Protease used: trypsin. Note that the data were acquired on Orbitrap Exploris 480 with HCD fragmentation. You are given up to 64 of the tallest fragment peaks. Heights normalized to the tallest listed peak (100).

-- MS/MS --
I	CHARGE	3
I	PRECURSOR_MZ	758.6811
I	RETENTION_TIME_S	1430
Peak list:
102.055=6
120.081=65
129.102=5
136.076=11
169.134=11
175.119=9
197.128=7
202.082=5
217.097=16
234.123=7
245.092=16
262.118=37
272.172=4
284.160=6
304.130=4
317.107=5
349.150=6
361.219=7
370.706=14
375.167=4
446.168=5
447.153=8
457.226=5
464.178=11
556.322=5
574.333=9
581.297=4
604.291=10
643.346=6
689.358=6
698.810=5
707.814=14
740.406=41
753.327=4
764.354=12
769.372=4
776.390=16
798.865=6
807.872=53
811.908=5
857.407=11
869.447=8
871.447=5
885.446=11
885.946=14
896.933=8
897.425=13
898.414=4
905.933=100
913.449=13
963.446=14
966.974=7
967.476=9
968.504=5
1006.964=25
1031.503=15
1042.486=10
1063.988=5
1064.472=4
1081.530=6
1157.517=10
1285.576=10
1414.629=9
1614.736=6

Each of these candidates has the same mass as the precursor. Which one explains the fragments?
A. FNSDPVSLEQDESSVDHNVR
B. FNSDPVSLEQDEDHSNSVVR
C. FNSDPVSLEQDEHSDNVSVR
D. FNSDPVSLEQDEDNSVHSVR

Best fit: C
The counts of b and y ions that match are 19 for A, 20 for B, 23 for C and 20 for D.

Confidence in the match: very strong
Matched peaks: y1 = 175.119; y3 = 361.219; y5 = 574.333; y6 = 689.358; y7 = 776.390; y8 = 913.449; y8^2+ = 457.226; y9 = 1042.486; y10 = 1157.517; y11 = 1285.576; y12 = 1414.629; y12^2+ = 707.814; y13^2+ = 764.354; y14 = 1614.736; y14^2+ = 807.872; y15^2+ = 857.407; y16^2+ = 905.933; y17^2+ = 963.446; y18^2+ = 1006.964; y19^2+ = 1063.988; b2 = 262.118; b3 = 349.150; b4 = 464.178; y5-H2O = 556.322; y12-H2O^2+ = 698.810; y14-H2O^2+ = 798.865; y16-H2O^2+ = 896.933; y16-NH3^2+ = 897.425; b2-NH3 = 245.092; b4-H2O = 446.168; b4-NH3 = 447.153; a2 = 234.123; internal-PV-CO = 169.134; internal-PV = 197.128; internal-NS = 202.082; internal-PVS = 284.160; internal-NSD = 317.107; immonium E = 102.055; immonium F = 120.081